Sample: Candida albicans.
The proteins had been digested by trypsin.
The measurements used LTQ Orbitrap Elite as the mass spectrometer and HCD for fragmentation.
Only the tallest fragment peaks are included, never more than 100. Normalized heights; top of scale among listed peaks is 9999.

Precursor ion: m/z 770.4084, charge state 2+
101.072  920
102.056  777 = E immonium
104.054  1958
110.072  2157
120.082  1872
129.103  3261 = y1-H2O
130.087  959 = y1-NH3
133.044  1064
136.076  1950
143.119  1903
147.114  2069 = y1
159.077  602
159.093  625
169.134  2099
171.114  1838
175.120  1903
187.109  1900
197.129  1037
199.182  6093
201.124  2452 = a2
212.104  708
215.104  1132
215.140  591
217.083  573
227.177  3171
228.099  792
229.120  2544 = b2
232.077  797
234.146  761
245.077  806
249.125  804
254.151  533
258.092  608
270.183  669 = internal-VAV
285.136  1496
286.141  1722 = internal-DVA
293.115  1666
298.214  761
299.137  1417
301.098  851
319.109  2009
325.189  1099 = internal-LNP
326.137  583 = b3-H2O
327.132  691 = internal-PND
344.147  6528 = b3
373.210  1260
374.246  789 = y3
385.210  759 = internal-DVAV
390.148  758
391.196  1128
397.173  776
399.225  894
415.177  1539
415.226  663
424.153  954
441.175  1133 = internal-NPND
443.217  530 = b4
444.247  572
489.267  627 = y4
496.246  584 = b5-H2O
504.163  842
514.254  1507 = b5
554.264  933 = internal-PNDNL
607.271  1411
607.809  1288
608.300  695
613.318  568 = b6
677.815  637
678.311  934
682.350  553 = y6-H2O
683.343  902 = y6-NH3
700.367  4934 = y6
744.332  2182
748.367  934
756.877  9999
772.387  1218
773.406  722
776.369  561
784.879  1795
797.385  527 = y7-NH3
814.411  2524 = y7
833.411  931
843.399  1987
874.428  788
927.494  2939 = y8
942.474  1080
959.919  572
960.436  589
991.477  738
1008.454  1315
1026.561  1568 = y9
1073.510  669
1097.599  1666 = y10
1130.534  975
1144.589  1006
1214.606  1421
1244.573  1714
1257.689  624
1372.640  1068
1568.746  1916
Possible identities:
* VEDVAVLNPNDNLK: 0.99
Chemical formula: C66H110N18O24 | Explained intensity: 32% | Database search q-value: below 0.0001 | Protein's organism: Candida albicans | Observed mass: 1538.802 Da